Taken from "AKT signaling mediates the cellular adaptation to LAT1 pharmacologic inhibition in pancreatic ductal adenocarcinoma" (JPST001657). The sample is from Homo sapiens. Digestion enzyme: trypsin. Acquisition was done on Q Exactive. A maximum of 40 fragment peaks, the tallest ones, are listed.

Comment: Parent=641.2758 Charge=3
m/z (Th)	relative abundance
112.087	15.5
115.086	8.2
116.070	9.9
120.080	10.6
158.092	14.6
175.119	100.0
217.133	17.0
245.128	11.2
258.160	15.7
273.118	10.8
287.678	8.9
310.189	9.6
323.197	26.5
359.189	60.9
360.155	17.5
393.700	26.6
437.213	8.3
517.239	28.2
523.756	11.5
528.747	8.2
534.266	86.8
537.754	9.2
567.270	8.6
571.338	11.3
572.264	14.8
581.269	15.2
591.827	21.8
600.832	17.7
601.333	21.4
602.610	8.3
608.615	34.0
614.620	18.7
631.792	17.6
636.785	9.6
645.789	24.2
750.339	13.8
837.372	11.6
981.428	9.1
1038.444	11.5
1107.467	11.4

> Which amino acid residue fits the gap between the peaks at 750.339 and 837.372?
Here the gap is 87.033, a match for serine (S) with its residue mass of 87.032.

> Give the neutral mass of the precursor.
From (m/z − 1.00728) × 3 we get 1920.806 Da.

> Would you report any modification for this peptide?
Yes. Mods: a TMT 6/10/11-plex tag on the N-terminus and phosphorylation on S5.

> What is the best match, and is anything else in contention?
[TMT6plex]-ERSDS[Phospho]GGSSSEPFDR (0.98)

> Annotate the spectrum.
mz,ion
175.119,y1
534.266,y4
359.189,b4 2+
608.615,precursor-H3PO4 3+
517.239,y4-NH3
393.700,b5-H3PO4 2+
645.789,b11-H3PO4 2+
360.155,int(PFD)
217.133,int(PF-CO)
258.160,b2 2+
112.087,immonium R-NH3
581.269,b10-H3PO4 2+
158.092,y1-NH3
750.339,y6
837.372,y7
1038.444,y10
1107.467,y11-H3PO4
245.128,int(PF)
273.118,y2-NH3
120.080,immonium F
537.754,b9-H3PO4 2+
981.428,y9
437.213,y3

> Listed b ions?
b2 and b4.

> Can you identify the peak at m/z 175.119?
The peak at m/z 175.119 is assigned to y1, which represents the last residue (R), charge 1+.